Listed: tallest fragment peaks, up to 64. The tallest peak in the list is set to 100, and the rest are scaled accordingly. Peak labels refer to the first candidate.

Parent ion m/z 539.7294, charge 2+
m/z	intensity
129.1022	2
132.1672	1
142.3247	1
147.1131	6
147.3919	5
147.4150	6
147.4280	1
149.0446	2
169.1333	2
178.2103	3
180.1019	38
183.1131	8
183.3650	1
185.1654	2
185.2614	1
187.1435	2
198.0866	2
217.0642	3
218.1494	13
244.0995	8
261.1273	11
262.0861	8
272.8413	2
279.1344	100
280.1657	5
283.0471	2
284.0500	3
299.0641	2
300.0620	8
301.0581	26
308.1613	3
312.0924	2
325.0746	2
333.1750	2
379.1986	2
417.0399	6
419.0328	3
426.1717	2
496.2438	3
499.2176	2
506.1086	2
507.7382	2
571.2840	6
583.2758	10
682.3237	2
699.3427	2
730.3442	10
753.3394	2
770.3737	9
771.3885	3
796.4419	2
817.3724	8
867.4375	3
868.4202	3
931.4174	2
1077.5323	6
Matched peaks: 147.1131 is y1, 218.1494 is y2, 333.1750 is y3, 496.2438 is y4, 583.2758 is y5, 730.3442 is y6, 817.3724 is y7, 931.4174 is y8, 262.0861 is b2, 129.1022 is y1-H2O, 198.0866 is b2-CH4SO
Peptide call: M[Oxidation]NSFSYDAK [0.99]
Molecular formula: C46H67N11O17S
Calculated monoisotopic mass: 1077.4437 Da
Error: +0.5 ppm
Precursor neutral mass: 1077.444 Da
Order not fixed by the main ion series: none

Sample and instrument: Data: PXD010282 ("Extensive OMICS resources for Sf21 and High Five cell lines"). Species in the dataset: Spodoptera frugiperda and Trichoplusia ni. Experimental condition: strain: High Five; material: cells; extract: tryptic peptides, high pH reversed-phase prefractionated; method: MaxQuant Andromeda peak list, HCD FTMS. Enzyme used for proteolysis: trypsin. These are deconvoluted peaks, so an ion of higher charge, the precursor included, can appear at its 1+ m/z.